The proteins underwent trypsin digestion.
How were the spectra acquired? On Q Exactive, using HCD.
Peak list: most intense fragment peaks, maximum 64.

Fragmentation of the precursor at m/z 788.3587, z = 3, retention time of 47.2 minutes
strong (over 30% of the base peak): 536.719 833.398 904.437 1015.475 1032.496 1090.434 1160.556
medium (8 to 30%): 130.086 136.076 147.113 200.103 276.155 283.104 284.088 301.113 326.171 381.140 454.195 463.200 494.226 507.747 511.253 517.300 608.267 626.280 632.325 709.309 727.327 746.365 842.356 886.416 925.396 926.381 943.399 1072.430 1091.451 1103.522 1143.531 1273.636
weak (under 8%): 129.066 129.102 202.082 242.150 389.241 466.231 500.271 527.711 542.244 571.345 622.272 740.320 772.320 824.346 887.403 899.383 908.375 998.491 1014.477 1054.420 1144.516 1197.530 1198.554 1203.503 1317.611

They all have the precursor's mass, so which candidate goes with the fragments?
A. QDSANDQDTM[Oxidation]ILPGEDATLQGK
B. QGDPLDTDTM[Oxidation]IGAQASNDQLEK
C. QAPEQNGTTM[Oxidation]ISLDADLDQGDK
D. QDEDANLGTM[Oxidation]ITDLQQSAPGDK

Chosen: B (QGDPLDTDTM[Oxidation]IGAQASNDQLEK).

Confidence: 99%
Peak labels: 904.437 is y8; 833.398 is y7; 1160.556 is y11; 1032.496 is y9; 1015.475 is y9-17; 1090.434 is b10; 381.140 is b4-17; 1072.430 is b10-18; 626.280 is b6; 1103.522 is y10; 326.171 is int(DPL); 301.113 is b3; 925.396 is b9-18; 147.113 is y1; 746.365 is y6; 511.253 is b5; 507.747 is y9-18^2; 943.399 is b9; 608.267 is b6-18; 1273.636 is y12; 283.104 is b3-18; 632.325 is y5; 517.300 is y4; 926.381 is b9-17; 727.327 is b7; 1143.531 is y11-17; 276.155 is y2; 284.088 is b3-17; 494.226 is b5-17; 842.356 is b8; 886.416 is y8-18; 709.309 is b7-18; 200.103 is int(AQ); 130.086 is y1-17; 1203.503 is b11; 542.244 is int(PLDTD); 129.066 is int(GA); 500.271 is y4-17; 389.241 is y3; 824.346 is b8-18; 129.102 is y1-18; 1014.477 is y9-18; 242.150 is int(QL); 887.403 is y8-17; 202.082 is int(SN)